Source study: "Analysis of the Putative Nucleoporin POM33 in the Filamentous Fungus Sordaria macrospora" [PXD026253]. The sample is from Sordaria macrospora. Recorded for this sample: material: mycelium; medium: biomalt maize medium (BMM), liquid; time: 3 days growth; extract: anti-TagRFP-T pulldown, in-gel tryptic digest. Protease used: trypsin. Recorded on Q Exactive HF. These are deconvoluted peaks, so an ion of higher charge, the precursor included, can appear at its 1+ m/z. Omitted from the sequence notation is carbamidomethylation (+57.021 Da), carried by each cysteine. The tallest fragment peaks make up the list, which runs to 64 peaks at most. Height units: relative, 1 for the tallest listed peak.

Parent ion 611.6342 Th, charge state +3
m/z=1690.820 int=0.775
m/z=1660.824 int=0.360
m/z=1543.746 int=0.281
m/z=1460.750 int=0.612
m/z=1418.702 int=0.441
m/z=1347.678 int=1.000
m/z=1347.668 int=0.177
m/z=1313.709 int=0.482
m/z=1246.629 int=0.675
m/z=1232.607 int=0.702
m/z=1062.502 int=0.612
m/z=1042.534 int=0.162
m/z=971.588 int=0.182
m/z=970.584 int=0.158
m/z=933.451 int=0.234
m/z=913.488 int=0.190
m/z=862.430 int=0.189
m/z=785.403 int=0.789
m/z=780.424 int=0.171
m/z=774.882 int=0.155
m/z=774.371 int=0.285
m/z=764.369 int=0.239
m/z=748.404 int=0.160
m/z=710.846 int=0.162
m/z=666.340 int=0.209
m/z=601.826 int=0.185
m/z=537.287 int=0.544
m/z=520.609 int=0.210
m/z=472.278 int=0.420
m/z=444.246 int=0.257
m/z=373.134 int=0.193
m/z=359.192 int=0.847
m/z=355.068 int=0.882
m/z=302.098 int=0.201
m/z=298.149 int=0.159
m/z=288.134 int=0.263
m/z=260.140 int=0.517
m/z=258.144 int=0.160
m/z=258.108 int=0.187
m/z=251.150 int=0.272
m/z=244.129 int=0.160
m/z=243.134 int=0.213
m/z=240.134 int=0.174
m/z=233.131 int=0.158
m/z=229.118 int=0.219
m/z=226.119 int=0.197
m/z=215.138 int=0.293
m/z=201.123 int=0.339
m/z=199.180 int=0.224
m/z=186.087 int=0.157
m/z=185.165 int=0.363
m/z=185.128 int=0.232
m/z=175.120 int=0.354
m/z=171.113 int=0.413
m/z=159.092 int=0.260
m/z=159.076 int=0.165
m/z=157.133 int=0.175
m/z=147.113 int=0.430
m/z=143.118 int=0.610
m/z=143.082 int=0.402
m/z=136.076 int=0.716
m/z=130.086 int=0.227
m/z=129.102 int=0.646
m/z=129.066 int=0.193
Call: AADDITGFEKPTDLPDK [0.99]
Chemical formula: C80H125N19O30
Precursor mass error: -1.7 ppm
Bond coverage: 11 of 16
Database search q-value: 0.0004
Source protein: Uncharacterized protein (SMACR_05433, A0A8S8ZI27)
Measured neutral mass: 1831.881 Da
Peak labels:
  129.102 y1-H2O
  130.086 y1-NH3
  143.082 b2
  147.113 y1
  244.129 y2-H2O
  258.108 b3
  302.098 internal-ADD
  359.192 y3
  373.134 b4
  472.278 y4
  785.403 y7
  913.488 y8
  1042.534 y9
  1246.629 y11
  1347.678 y12
  1460.750 y13
  1690.820 y15